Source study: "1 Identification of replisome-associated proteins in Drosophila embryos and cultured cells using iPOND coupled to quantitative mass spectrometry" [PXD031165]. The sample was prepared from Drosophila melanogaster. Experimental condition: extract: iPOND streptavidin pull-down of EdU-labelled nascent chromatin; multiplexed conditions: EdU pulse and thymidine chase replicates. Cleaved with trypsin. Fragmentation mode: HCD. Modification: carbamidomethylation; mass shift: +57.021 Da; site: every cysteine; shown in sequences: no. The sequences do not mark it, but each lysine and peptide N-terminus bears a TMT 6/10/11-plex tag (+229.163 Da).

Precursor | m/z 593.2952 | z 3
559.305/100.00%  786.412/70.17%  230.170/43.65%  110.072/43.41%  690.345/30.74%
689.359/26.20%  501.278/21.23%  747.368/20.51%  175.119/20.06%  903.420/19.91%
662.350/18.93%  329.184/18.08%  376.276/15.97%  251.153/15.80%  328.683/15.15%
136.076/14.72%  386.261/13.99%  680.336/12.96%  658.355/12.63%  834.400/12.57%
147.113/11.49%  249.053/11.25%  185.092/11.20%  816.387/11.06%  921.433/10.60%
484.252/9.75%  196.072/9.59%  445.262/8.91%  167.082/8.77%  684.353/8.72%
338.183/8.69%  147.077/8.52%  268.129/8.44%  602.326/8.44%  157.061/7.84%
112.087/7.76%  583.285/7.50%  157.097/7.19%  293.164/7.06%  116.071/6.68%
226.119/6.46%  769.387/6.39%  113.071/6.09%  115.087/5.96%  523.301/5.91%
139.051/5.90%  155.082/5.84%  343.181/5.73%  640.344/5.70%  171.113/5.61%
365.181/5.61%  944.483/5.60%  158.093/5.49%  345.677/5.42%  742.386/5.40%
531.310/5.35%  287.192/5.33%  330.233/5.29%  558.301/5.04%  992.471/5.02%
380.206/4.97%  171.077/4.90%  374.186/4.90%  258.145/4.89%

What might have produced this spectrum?
GASGGMGSSAPSTPTRQ
Chance of being right: 99%
Also possible: nothing close

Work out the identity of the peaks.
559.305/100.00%[b5]  786.412/70.17%[y7]  230.170/43.65%[tag ion]  110.072/43.41%[?]  690.345/30.74%[b6]
689.359/26.20%[y6]  501.278/21.23%[y4]  747.368/20.51%[b7]  175.119/20.06%[?]  903.420/19.91%[b9-H2O]
662.350/18.93%[a6]  329.184/18.08%[?]  376.276/15.97%[?]  251.153/15.80%[?]  328.683/15.15%[?]
136.076/14.72%[?]  386.261/13.99%[?]  680.336/12.96%[?]  658.355/12.63%[?]  834.400/12.57%[b8]
147.113/11.49%[?]  249.053/11.25%[?]  185.092/11.20%[int(PS)]  816.387/11.06%[b8-H2O]  921.433/10.60%[b9]
484.252/9.75%[y4-NH3]  196.072/9.59%[?]  445.262/8.91%[b3]  167.082/8.77%[int(PS-H2O)]  684.353/8.72%[?]
338.183/8.69%[?]  147.077/8.52%[y1]  268.129/8.44%[?]  602.326/8.44%[y5]  157.061/7.84%[?]
112.087/7.76%[immonium R-NH3]  583.285/7.50%[?]  157.097/7.19%[int(PS-CO)]  293.164/7.06%[?]  116.071/6.68%[?]
226.119/6.46%[?]  769.387/6.39%[y7-NH3]  113.071/6.09%[?]  115.087/5.96%[?]  523.301/5.91%[?]
139.051/5.90%[?]  155.082/5.84%[?]  343.181/5.73%[?]  640.344/5.70%[int(PSTPTR)]  171.113/5.61%[?]
365.181/5.61%[?]  944.483/5.60%[y9]  158.093/5.49%[?]  345.677/5.42%[?]  742.386/5.40%[?]
531.310/5.35%[a5]  287.192/5.33%[b1]  330.233/5.29%[a2]  558.301/5.04%[?]  992.471/5.02%[b10]
380.206/4.97%[?]  171.077/4.90%[?]  374.186/4.90%[?]  258.145/4.89%[?]

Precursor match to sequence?
The theoretical value, m/z 593.2949, yields a relative error of +0.6 ppm.

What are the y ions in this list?
y1, y4, y5, y6, y7 and y9.

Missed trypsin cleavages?
1, on the C-terminal side of R16.